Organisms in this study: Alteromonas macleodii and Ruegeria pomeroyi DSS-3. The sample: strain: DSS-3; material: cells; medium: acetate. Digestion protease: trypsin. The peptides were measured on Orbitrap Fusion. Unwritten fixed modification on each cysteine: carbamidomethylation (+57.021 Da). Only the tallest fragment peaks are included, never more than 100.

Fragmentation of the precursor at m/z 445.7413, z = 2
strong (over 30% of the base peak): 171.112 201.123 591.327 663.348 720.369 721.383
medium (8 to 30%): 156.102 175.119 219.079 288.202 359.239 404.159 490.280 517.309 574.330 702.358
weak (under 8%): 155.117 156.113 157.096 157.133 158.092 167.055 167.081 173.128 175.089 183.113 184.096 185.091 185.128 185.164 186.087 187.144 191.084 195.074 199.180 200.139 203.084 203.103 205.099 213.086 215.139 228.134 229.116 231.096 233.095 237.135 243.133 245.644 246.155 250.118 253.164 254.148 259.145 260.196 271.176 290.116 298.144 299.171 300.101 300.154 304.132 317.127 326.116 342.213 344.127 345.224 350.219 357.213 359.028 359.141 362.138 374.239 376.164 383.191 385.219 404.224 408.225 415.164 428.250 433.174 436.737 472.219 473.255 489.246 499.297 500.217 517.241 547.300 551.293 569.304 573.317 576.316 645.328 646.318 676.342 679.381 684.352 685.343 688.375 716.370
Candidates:
* GLETMALR - 65%
* GIETMALR - 30%
Neutral mass: 889.468 Da
Ions assigned for the first candidate: 720.369 y(6); 591.327 y(5); 171.112 b(2); 175.119 y(1); 359.239 y(3); 490.280 y(4); 702.358 y(6)-H2O; 288.202 y(2); 344.127 internal ETM-H2O; 158.092 y(1)-NH3; 271.176 y(2)-NH3; 342.213 y(3)-NH3; 304.132 internal TMA; 716.370 b(7); 300.154 b(3); 433.174 internal ETMA; 436.737 parent-H2O 2+; 245.644 y(4) 2+; 473.255 y(4)-NH3; 573.317 y(5)-H2O; 362.138 internal ETM; 408.225 y(7)-H2O 2+; 383.191 b(4)-H2O